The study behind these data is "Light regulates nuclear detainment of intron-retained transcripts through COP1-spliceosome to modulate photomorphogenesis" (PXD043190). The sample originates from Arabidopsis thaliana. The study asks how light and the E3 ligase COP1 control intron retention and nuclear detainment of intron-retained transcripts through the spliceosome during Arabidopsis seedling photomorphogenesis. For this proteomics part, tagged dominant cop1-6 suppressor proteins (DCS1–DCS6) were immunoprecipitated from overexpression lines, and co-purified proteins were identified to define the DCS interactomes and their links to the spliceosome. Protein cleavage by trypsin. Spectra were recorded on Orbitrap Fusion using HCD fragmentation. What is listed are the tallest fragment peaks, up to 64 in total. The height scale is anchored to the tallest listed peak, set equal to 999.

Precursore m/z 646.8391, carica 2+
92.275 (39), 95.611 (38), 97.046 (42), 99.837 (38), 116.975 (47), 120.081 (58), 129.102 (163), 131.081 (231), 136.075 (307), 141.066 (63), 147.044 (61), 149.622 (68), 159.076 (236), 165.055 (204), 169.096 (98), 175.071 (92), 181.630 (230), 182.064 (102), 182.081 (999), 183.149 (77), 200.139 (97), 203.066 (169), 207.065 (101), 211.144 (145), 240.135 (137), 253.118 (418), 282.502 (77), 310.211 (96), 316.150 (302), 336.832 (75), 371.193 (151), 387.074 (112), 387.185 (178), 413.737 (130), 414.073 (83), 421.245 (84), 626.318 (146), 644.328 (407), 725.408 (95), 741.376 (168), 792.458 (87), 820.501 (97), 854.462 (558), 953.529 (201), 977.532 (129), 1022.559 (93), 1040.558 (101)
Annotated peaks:
- y1 +Y, 182.081
- y2 +A, 253.118
- y9, 977.532
- b2 +SD, 203.066
- b3 +I, 316.150
- b4 +A, 387.185
- b6 +KE, 644.328
- b7 +P, 741.376
- b7 2+, 371.193
- b8 +I, 854.462
- b9 +V, 953.529
- b10 +S, 1040.558
- b6-H2O, 626.318
- b10-H2O, 1022.559
- a2, 175.071
- SA-CO internal, 131.081
- SA-H2O internal, 141.066
- SA internal, 159.076
- PI-CO internal, 183.149
- AK internal, 200.139
- PI internal, 211.144
- PIV internal, 310.211
- imm. Y, 136.075
Peptide call: SDIAKEPIVSAY, confident, 99%
PTMs: none
Theoretical neutral mass: 1291.6660 Da
Bonds covered: 9 of 11
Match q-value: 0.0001
Measured neutral mass: 1291.664 Da
Residues whose order the peaks leave open: S1-D2, K5-E6